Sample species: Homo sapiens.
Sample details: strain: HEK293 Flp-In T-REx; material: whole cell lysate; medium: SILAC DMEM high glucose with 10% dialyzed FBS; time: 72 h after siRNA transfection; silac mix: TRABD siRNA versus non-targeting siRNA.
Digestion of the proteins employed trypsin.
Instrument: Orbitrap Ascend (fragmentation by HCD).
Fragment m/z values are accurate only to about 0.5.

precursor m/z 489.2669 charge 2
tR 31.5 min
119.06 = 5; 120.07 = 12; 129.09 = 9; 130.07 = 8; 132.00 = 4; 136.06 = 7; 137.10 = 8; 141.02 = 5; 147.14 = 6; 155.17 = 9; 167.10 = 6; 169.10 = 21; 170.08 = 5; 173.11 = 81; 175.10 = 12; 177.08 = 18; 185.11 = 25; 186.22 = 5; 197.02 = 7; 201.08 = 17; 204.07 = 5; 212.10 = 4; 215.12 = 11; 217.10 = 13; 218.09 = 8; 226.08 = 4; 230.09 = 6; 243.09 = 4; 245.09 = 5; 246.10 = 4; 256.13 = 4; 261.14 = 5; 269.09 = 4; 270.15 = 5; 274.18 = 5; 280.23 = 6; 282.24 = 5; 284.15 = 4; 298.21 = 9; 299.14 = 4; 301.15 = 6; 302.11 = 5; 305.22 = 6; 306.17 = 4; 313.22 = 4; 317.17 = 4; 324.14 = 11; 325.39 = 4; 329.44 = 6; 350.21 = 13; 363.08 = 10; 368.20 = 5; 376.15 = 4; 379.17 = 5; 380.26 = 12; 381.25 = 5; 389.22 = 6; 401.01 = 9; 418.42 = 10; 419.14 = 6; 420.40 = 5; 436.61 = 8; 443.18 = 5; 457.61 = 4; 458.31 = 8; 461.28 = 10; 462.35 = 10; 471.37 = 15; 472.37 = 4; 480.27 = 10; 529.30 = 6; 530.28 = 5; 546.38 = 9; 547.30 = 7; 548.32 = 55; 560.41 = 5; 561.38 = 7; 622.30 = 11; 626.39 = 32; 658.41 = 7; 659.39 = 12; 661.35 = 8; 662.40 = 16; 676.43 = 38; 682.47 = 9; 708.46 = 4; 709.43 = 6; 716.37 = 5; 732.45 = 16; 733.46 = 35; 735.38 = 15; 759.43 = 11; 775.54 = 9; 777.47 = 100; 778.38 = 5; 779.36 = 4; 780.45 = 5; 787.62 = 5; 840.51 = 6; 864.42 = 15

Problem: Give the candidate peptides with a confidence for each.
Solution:
- SLTQSYLR(+10.01) - 0.99

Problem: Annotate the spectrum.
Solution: 136.06: Imm-Y; 167.10: y1-H2O; 173.11: a2; 185.11: y1; 201.08: b2; 274.18: a3; 280.23: y2-H2O; 284.15: b3-H2O; 298.21: y2; 461.28: y3; 480.27: parent-H2O 2+; 548.32: y4; 658.41: y5-H2O; 659.39: y5-NH3; 662.40: b6-H2O; 676.43: y5; 759.43: y6-H2O; 777.47: y6; 778.38: y6 13C

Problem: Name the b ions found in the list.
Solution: b2.